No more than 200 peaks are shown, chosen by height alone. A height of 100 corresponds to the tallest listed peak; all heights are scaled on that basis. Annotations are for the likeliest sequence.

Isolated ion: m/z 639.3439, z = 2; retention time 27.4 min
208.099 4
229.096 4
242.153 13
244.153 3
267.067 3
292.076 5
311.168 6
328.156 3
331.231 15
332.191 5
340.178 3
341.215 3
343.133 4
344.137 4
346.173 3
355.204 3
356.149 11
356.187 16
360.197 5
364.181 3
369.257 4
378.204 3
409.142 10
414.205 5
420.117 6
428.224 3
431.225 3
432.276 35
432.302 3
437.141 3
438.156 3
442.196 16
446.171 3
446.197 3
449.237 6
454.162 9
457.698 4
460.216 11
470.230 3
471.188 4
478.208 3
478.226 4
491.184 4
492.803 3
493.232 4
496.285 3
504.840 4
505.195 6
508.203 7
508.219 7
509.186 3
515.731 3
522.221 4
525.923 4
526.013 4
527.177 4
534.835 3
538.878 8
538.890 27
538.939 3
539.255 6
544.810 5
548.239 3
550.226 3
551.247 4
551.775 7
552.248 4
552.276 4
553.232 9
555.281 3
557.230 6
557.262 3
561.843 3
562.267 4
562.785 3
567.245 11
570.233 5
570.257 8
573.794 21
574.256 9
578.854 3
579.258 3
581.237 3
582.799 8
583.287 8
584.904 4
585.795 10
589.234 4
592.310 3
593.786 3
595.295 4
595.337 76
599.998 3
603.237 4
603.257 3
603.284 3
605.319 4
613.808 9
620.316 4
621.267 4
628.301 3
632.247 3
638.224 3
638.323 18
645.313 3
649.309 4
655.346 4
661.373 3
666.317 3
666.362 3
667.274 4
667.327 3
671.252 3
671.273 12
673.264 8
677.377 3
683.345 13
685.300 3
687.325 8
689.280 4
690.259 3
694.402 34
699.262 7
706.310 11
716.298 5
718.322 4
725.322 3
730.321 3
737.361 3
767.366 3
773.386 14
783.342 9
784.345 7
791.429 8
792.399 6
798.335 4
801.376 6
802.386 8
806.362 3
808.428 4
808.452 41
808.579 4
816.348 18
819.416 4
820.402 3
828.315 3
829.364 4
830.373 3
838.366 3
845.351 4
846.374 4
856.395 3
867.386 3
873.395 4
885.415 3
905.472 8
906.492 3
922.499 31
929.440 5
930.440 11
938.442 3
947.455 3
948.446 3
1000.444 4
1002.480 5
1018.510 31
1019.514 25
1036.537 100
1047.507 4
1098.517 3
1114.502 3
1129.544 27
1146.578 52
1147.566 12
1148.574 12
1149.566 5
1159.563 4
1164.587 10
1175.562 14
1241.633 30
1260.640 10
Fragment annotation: 242.153: b2, 328.156: internal-NNV, 331.231: y3, 343.133: internal-NNN, 346.173: internal-VYT-18, 356.187: b3, 364.181: internal-VYT, 432.276: y4, 449.237: internal-YTIA, 470.230: b4, 471.188: internal-QNNN, 478.226: internal-NVYT, 567.245: b5-17, 573.794: y10-18(2+), 582.799: y10(2+), 595.337: y5, 655.346: a6, 666.317: b6-17, 677.377: y6-17, 683.345: b6, 694.402: y6, 791.429: y7-17, 808.452: y7, 829.364: b7-17, 830.373: b7-17 isotope, 905.472: y8-17, 922.499: y8, 929.440: b8-18, 930.440: b8-17, 947.455: b8, 1018.510: y9-18, 1019.514: y9-18 isotope, 1036.537: y9, 1146.578: y10-18, 1147.566: y10-17, 1148.574: y10-17 isotope, 1164.587: y10
Peptide call: LQNNNVYTIAK
Certainty: near certain, 99%
Next best: none in contention
Theoretical neutral mass: 1276.6776 Da
Species: Bos taurus
Stretches of unproven order: I9-K11

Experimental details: Sample source (organism): Bos taurus. Recorded for this sample: material: pool of 4 embryos; time: 4-6 cell stage. Digestion protease: trypsin. Measured on timsTOF.